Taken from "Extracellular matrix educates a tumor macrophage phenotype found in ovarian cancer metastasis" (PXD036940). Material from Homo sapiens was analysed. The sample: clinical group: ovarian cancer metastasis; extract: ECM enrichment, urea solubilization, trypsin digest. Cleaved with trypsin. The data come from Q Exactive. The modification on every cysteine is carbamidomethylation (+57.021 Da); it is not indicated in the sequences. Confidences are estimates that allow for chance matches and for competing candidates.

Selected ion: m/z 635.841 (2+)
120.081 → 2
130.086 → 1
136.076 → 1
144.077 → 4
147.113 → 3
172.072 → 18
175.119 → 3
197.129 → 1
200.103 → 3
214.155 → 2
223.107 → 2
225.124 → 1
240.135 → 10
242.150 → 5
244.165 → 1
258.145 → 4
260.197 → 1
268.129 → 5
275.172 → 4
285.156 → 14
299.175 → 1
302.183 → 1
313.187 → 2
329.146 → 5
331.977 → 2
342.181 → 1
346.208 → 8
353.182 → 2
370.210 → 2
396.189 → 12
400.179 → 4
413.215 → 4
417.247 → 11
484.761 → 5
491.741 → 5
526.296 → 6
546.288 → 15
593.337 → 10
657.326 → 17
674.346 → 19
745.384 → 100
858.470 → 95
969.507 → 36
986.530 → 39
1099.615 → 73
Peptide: (+43.01)-QLQLAQEAAQK
How sure: 0.80
Peak identities:
- y1, 147.113
- y2, 275.172
- y3, 346.208
- y4, 417.247
- y5, 546.288
- y6, 674.346
- y7, 745.384
- y8, 858.470
- y9, 986.530
- y10, 1099.615
- b1, 172.072
- b2, 285.156
- b3, 413.215
- b4, 526.296
- y1-NH3, 130.086
- y2-NH3, 258.145
- y6-NH3, 657.326
- y9-NH3, 969.507
- y9-H2O 2+, 484.761
- b2-NH3, 268.129
- b3-NH3, 396.189
- a1, 144.077
- int(AQ), 200.103
- int(LQ-CO), 214.155
- int(LQ), 242.150
- int(QLA), 313.187
- int(AQE), 329.146